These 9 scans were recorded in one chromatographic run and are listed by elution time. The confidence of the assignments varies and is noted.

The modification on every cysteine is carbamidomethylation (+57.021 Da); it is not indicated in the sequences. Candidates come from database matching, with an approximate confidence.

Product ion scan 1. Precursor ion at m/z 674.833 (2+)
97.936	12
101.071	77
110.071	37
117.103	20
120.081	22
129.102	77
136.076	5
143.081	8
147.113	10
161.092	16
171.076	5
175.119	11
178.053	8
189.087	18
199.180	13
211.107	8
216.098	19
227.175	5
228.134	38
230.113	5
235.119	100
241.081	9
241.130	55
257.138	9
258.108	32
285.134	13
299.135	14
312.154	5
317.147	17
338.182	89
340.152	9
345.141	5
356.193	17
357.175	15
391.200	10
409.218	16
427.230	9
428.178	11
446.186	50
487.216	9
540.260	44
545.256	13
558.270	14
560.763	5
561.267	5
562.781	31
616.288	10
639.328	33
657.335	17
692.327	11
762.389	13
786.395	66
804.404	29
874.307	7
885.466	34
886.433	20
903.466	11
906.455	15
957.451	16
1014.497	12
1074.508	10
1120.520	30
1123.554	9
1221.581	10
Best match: VQYAFFECKR picked at isotope +1
Confidence in the match: 50%
Observed mass: 1347.651 Da (M+1 peak)
Marked peaks: 175.119 y1; 886.433 y6; 957.451 y7; 1120.520 y8; 560.763 y8^2; 228.134 b2; 391.200 b3; 616.288 y9-NH3^2; 211.107 b2-NH3; 101.071 imm Q; 120.081 imm F; 136.076 imm Y; 561.267 y8^2+i

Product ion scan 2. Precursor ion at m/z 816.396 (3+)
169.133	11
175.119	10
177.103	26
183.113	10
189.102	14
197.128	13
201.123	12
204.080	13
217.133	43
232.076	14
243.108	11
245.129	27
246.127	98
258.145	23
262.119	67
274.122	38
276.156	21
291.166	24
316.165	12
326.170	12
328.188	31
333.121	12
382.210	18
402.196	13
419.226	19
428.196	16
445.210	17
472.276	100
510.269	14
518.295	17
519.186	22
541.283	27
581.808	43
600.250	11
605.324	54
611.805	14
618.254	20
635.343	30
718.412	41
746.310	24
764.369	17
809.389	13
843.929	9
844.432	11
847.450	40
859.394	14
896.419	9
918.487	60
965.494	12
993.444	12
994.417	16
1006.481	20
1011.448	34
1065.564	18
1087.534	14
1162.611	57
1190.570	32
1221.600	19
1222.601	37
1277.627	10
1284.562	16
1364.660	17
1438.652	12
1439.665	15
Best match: CLPGINQNGQSDPFAELSVQGSK picked at isotope +1
Confidence in the match: 98%
Source protein: C2 domain-containing protein (NEMVEDRAFT_v1g212291, A7SHB9)
Species: Nematostella vectensis
Observed mass: 2446.166 Da (M+1 peak)
Marked peaks: 291.166 y3; 419.226 y4; 518.295 y5; 605.324 y6; 718.412 y7; 847.450 y8; 918.487 y9; 1065.564 y10; 1162.611 y11; 581.808 y11^2; 1277.627 y12; 1364.660 y13; 896.419 y17^2; 274.122 b2; 428.196 b4; 541.283 b5; 1284.562 b12; 402.196 y4-NH3; 246.127 a2; 316.165 int(PFA); 382.210 int(PGIN); 445.210 int(PFAE); 510.269 int(PGINQ)

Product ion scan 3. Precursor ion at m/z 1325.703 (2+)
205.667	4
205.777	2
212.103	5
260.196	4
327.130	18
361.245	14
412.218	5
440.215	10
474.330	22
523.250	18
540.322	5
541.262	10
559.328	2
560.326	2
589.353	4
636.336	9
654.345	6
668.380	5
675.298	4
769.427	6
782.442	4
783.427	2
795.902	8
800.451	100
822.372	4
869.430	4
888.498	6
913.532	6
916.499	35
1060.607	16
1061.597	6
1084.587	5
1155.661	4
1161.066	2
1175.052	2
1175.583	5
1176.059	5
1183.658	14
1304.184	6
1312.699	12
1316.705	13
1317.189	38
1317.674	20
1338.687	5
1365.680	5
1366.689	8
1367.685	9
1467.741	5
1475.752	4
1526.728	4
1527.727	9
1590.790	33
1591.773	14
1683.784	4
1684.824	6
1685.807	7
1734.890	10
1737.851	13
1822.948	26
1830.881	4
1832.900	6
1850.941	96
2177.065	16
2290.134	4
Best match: unknown
Observed mass: 2649.391 Da

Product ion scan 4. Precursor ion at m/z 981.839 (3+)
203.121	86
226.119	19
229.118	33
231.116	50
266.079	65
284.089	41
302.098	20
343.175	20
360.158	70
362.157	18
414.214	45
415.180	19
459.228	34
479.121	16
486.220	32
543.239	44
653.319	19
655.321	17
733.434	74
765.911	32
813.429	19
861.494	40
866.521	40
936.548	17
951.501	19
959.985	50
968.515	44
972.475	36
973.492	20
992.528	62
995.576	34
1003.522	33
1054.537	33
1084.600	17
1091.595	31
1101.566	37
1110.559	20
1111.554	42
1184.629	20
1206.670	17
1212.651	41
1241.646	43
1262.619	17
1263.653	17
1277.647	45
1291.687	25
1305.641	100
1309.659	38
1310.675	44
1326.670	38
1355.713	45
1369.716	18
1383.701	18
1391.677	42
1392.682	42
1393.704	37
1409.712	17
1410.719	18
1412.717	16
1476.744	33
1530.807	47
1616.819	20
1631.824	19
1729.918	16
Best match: EGEQSVIGLHYLGPNAGEVMQGFAVAIR picked at isotope +1
Confidence in the match: 90%
Source protein: Pyridine nucleotide-disulphide oxidoreductase dimerisation domain-containing protein (NEMVEDRAFT_v1g89054, A7RPR6)
Species: Nematostella vectensis
Observed mass: 2942.495 Da (M+1 peak)
Marked peaks: 733.434 y7; 861.494 y8; 992.528 y9; 1091.595 y10; 1277.647 y12; 1616.819 y16; 1729.918 y17; 1206.670 y23^2; 1326.670 b12; 1383.701 b13; 1241.646 y24-NH3^2; 1369.716 y26-H2O^2; 1309.659 b12-NH3; 655.321 b12-NH3^2; 360.158 int(EVM); 414.214 int(LHY)

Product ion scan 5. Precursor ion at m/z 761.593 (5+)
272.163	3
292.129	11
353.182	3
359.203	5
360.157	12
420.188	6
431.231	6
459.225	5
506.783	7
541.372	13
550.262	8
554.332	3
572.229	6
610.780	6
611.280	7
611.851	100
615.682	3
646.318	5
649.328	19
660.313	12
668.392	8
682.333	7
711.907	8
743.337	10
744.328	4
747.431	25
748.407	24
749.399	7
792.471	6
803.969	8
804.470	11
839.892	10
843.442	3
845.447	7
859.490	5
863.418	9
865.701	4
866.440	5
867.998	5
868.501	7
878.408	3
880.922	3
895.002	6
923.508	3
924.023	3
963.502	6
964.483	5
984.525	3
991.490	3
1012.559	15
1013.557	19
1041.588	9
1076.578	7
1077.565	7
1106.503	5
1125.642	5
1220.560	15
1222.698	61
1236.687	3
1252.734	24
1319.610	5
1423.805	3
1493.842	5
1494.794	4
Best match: SKGNYVVDADGNVMLDVYQQIASIPLGYNHPALLK picked at isotope +1
Confidence in the match: 95%
Source protein: (S)-3-amino-2-methylpropionate transaminase (NEMVEDRAFT_v1g227385, A7SPT6)
Species: Nematostella vectensis
Observed mass: 3802.929 Da (M+1 peak)
Marked peaks: 541.372 y5; 792.471 y7; 1012.559 y9; 506.783 y9^2; 1125.642 y10; 1222.698 y11; 611.851 y11^2; 668.392 y12^2; 711.907 y13^2; 1493.842 y14; 747.431 y14^2; 803.969 y15^2; 867.998 y16^2; 1013.557 y18^2; 550.262 b5; 649.328 b6; 748.407 b7; 863.418 b8; 1106.503 b11; 1220.560 b12; 610.780 b12^2; 1319.610 b13; 660.313 b13^2; 839.892 b16^2; 859.490 y16-NH3^2; 923.508 y17-NH3^2; 459.225 b9-NH3^2; 880.922 b17-NH3^2; 292.129 int(YQ); 360.157 int(MLD); 420.188 int(YQQ); 431.231 int(PLGY); 682.333 int(PLGYNH); 611.280 b12^2+i; 804.470 y15^2+i; 868.501 y16^2+i

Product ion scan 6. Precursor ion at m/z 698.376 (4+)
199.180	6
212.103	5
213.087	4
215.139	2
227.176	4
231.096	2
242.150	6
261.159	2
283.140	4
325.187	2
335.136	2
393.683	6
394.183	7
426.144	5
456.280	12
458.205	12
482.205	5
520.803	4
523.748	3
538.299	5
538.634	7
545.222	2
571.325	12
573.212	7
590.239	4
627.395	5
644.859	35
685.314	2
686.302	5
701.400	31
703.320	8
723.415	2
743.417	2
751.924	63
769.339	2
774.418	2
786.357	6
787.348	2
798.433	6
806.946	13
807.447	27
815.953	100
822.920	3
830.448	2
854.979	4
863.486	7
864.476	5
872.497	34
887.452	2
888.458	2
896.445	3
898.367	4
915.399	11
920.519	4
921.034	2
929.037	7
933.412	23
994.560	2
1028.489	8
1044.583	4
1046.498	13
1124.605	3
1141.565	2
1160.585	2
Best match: unidentified
Observed mass: 2789.475 Da

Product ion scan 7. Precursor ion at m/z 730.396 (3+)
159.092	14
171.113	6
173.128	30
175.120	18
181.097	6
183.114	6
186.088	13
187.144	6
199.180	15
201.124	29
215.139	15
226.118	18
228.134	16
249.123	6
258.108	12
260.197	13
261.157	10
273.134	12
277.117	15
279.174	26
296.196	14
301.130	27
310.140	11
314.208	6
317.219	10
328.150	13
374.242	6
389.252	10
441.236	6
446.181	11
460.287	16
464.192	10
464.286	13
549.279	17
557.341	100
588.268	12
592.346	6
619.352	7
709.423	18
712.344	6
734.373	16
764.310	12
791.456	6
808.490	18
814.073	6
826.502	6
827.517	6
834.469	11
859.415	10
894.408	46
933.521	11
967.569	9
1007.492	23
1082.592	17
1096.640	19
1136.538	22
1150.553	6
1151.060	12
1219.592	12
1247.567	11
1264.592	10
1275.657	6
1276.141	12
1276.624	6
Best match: VTLAQLTVVQELCDMDLLK
Confidence in the match: 75%
Observed mass: 2188.166 Da
Marked peaks: 260.197 y2; 187.144 y3^2; 619.352 y5; 734.373 y6; 894.408 y7; 1007.492 y8; 1136.538 y9; 1264.592 y10; 201.124 b2; 314.208 b3; 826.502 b8; 1247.567 y10-NH3; 183.114 b2-H2O; 296.196 b3-H2O; 709.423 b7-H2O; 808.490 b8-H2O; 173.128 a2

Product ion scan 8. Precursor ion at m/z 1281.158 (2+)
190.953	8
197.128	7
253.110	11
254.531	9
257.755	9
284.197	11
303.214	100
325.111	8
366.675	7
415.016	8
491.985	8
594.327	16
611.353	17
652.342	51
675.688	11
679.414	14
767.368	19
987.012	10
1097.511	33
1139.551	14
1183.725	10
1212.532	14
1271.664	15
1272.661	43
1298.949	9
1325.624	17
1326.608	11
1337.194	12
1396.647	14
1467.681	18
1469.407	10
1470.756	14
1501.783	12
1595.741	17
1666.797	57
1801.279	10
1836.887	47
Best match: IGIAGQALGIAQAALDCAVDYADKR picked at isotope +1
Confidence in the match: 90%
Also possible: IGIAGQ[+0.9840]ALGIAQAALDCAVDYADKR (prob. 5%)
Source protein: Short-chain specific acyl-CoA dehydrogenase, mitochondrial (NEMVEDRAFT_v1g179716, A7RMA8)
Species: Nematostella vectensis
Observed mass: 2560.301 Da (M+1 peak)
Marked peaks (best match): 303.214 y2; 652.342 y5; 767.368 y6; 1097.511 y9; 1212.532 y10; 1325.624 y11; 1396.647 y12; 1467.681 y13; 1595.741 y14; 1666.797 y15; 1836.887 y17; 284.197 b3; 611.353 b7; 594.327 b7-NH3; 1271.664 precursor-H2O^2

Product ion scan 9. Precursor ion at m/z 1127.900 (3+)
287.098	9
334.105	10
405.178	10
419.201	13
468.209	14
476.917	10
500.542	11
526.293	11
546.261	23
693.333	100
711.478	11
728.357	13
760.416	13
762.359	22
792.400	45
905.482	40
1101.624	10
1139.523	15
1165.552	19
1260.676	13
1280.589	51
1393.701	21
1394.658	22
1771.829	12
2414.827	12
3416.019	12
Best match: QVQEFIVNKDPSLLDNFLDEMLVFQQDR picked at isotope +1
Confidence in the match: 80%
Observed mass: 3380.678 Da (M+1 peak)
Marked peaks: 546.261 y4; 693.333 y5; 792.400 y6; 905.482 y7; 1165.552 y9; 1280.589 y10; 762.359 y12-NH3^2; 1139.523 y19-NH3^2; 468.209 b4-NH3; 728.357 b6-NH3; 405.178 int(QEF)

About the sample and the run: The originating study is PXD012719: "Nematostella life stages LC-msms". Species sampled: Nematostella vectensis. Digestion was done with trypsin. Spectra were recorded on Q Exactive using HCD fragmentation.